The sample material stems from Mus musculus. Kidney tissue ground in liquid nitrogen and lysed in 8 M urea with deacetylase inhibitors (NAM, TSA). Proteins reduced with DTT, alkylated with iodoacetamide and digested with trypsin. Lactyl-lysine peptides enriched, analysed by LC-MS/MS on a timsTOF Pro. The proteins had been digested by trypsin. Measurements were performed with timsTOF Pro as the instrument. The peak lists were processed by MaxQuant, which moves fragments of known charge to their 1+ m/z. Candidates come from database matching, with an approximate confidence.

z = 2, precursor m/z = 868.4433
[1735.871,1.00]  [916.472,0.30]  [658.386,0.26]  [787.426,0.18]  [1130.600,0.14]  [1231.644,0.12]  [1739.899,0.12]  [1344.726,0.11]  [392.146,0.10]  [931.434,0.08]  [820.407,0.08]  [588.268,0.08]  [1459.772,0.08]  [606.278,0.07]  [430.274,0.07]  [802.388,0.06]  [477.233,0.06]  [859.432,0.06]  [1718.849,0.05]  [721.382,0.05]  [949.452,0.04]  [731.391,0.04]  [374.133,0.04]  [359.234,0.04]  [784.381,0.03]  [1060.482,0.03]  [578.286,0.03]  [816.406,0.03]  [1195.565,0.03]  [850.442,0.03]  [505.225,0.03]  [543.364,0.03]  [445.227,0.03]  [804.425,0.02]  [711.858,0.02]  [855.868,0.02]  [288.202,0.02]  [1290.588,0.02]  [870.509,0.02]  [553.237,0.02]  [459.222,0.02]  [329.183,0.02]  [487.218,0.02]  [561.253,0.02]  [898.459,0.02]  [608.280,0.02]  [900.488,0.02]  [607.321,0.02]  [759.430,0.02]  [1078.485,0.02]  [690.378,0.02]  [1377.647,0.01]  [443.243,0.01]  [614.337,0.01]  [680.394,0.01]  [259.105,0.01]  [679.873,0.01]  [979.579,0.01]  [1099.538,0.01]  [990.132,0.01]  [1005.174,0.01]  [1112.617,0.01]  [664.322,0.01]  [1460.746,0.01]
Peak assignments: prec+ = 1735.871; y8+ = 916.472; y6+ = 658.386; y7+ = 787.426; y9+ = 1130.600; y10+ = 1231.644; y11+ = 1344.726; b3+ = 392.146; b7-H2O+ = 931.434; b6+ = 820.407; b5-H2O+ = 588.268; y12+ = 1459.772; b5+ = 606.278; y4+ = 430.274; b6-H2O+ = 802.388; a4+ = 477.233; prec-H2O++ = 859.432; y12-H2O++ = 721.382; b7+ = 949.452; b3-H2O+ = 374.133; y3+ = 359.234; b8-H2O+ = 1060.482; b4+ = 505.225; y5+ = 543.364; internal-TK(hib)E = 445.227; y2+ = 288.202; b4-H2O+ = 487.218; y8-H2O+ = 898.459; y10-H2O++ = 607.321; b8+ = 1078.485; b11+ = 1377.647; b2-H2O+ = 259.105; y9-H2O+ = 1112.617
Candidate sequences:
1. EFDLTK(hib)EEDLAALR - high, 90%
PTMs: hydroxyisobutyrylation on K6; Elemental formula: C76H122N18O28; Monoisotopic mass: 1734.8676 Da; Precursor error: +2.6 ppm; Matched intensity: 81%; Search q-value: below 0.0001; Precursor neutral mass: 1734.872 Da; Residues the ladder does not order: E1-F2, L13-R14